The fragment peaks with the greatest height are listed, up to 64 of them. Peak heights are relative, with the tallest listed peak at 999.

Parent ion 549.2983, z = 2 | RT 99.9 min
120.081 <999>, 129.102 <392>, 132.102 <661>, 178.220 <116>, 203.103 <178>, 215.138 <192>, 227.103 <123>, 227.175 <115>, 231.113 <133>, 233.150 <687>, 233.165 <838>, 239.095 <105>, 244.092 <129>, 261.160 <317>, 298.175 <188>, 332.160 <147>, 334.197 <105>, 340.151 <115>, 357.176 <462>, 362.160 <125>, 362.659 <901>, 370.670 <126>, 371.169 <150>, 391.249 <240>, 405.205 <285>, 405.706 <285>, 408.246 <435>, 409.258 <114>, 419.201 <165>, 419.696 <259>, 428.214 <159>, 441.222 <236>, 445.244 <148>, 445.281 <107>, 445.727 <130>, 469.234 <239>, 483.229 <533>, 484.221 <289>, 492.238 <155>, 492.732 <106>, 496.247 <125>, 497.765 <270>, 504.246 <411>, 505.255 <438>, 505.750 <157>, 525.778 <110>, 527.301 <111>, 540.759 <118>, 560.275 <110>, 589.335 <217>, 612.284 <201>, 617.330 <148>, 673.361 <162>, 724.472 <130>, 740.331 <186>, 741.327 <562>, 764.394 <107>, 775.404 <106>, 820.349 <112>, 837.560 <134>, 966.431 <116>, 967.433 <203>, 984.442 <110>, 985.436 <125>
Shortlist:
- FLQDIFTTL [99%]
Explained intensity: 33%; Backbone bonds with an ion: 6 of 8
Identified fragments: imm(F) = 120.08 | a2 = 233.17 | y2 = 233.15 | y1 = 132.10 | int LQD = 357.18 | b4 = 504.25 | b2 = 261.16 | a5 = 589.34 | y2-H2O = 215.14 | b5 = 617.33 | b6 = 764.39 | y3 = 334.20

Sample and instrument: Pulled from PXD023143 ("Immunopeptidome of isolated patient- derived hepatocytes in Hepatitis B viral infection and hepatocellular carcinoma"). The sample was obtained from Homo sapiens. Recorded for this sample: extract: HLA-I bound peptides (immunoprecipitation). No digest: the peptides were measured without adding a protease. Mass spectrometer: Orbitrap Fusion Lumos. Fragmentation method: HCD.